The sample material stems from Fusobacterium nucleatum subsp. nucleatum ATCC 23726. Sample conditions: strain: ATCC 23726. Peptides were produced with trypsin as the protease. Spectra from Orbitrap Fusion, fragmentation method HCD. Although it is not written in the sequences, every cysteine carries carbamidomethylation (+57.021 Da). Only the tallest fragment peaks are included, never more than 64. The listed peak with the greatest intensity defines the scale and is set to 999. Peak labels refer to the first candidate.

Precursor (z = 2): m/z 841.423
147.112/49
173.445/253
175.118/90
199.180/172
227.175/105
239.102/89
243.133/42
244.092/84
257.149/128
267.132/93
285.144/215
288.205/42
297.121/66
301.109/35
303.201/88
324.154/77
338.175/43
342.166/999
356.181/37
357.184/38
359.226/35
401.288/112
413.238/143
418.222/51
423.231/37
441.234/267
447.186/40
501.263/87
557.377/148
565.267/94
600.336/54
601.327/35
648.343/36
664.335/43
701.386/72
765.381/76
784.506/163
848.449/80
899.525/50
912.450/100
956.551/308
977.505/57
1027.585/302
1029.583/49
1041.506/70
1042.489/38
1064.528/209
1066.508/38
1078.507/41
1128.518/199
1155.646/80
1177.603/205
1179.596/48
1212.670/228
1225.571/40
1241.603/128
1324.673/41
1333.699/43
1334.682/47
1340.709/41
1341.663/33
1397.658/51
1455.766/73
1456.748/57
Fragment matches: 147.112 = y1 | 257.149 = a2 | 267.132 = b2-H2O | 285.144 = b2 | 303.201 = y3 | 324.154 = b3-H2O | 342.166 = b3 | 413.238 = a4 | 418.222 = y4 | 423.231 = b4-H2O | 441.234 = b4 | 501.263 = y5-CH4SO | 565.267 = y5 | 600.336 = y6-CH4SO | 664.335 = y6 | 701.386 = y7-CH4SO | 765.381 = y7 | 848.449 = y8-CH4SO | 912.450 = y8 | 1041.506 = y9 | 1064.528 = y10-CH4SO | 1128.518 = y10 | 1177.603 = y11-CH4SO | 1241.603 = y11 | 1333.699 = y13-CH4SO
Top candidate: (ac)-IEGVLSEFTVM(ox)DGVK
ID confidence: fairly high, 85%
Runners-up: nothing close
Modified residues: acetylation on the N-terminus and oxidation on M11
Calculated mass: 1680.8280 Da
Share of listed intensity explained: 52%
Cleavages seen: 12 of 14
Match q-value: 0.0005
Protein match: DNA-directed RNA polymerase subunit alpha (rpoA, Q8RE44)
Position in protein: 60-74
Organism: Fusobacterium nucleatum